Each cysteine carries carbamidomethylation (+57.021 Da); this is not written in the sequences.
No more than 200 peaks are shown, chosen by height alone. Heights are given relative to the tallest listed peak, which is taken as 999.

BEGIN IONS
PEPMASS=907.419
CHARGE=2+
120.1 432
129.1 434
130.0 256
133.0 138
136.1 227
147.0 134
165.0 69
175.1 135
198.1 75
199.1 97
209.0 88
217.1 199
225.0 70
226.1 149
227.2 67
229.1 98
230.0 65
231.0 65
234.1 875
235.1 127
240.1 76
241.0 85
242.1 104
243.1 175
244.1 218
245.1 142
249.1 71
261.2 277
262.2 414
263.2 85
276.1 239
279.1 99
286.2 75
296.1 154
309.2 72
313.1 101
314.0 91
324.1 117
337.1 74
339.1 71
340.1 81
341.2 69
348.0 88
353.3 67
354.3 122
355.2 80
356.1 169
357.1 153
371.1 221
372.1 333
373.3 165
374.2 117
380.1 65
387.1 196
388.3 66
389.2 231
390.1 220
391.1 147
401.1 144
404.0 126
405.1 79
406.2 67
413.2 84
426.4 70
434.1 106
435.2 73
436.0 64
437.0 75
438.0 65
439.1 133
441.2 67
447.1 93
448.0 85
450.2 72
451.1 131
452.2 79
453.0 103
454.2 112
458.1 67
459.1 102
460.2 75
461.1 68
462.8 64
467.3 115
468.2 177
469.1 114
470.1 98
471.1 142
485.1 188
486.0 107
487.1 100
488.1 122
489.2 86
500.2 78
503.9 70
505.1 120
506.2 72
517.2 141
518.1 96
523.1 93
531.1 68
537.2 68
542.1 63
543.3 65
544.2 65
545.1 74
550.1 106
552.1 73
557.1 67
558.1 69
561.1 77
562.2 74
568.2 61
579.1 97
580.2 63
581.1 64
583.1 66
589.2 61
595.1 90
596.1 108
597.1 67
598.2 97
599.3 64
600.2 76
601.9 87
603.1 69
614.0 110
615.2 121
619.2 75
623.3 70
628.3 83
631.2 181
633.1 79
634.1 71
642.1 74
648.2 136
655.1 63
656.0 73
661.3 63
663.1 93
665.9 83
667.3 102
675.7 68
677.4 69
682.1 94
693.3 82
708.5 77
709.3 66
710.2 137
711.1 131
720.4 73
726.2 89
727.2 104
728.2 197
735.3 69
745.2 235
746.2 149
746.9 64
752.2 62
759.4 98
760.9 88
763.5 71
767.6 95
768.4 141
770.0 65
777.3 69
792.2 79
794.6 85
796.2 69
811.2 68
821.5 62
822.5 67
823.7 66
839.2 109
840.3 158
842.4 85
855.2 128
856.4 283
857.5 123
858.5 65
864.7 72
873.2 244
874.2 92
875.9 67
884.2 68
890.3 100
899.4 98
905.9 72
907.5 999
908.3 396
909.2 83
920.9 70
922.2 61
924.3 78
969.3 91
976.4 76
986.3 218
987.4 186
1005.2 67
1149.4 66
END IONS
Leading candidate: NFQDCYIQNNKQNK
Reliability: firm, 99%
Other candidates: none
Chemical formula: C76H116N24O26S; Share of listed intensity explained: 22%; Bond coverage: 11 of 13; Measured neutral mass: 1812.823 Da; Residues the ladder does not order: N1-F2, Q3-D4
Matched peaks: {"147.0": "y1", "261.2": "y2", "389.2": "y3", "517.2": "y4", "631.2": "y5", "745.2": "y6", "873.2": "y7", "986.3": "y8", "1149.4": "y9", "262.2": "b2", "505.1": "b4", "129.1": "y1-H2O", "488.1": "b4-NH3", "648.2": "b5-NH3", "811.2": "b6-NH3", "234.1": "a2", "244.1": "b2-H2O or y2-NH3", "372.1": "b3-H2O or y3-NH3", "120.1": "imm F", "136.1": "imm Y", "874.2": "y7 isotope"}

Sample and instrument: Sampled organism(s): Plasmodium berghei anka. Experimental condition: strain: ANKA. MS2 resolution: low (0.5 m/z tolerance).